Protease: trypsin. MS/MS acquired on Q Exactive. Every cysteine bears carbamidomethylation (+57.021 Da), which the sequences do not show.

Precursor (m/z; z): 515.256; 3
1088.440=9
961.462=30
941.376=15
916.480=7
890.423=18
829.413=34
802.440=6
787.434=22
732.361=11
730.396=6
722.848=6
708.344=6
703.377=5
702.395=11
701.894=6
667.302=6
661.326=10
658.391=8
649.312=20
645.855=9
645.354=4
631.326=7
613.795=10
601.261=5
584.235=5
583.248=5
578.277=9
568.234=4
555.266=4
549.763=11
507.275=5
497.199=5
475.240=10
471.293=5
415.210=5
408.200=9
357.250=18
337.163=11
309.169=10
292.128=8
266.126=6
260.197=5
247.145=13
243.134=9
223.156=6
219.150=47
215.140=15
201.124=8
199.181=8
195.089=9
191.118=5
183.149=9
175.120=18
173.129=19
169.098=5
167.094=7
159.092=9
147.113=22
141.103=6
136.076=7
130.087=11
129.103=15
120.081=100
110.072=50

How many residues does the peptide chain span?
14 amino acid residues.

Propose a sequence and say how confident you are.
VFAAGHACVCNPLK 99%

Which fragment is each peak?
110.07 → imm H
120.08 → imm F
129.10 → y1-H2O+
130.09 → y1-NH3+
147.11 → y1+
167.09 → int(GH-CO)
195.09 → int(GH)
219.15 → a2+
247.15 → b2+
260.20 → y2+
266.13 → int(AGH)
337.16 → int(AAGH)
357.25 → y3+
471.29 → y4+
549.76 → y9++
578.28 → y10++
613.80 → y11++
631.33 → y5+
649.31 → y12++
722.85 → y13++
730.40 → y6+
890.42 → y7+
961.46 → y8+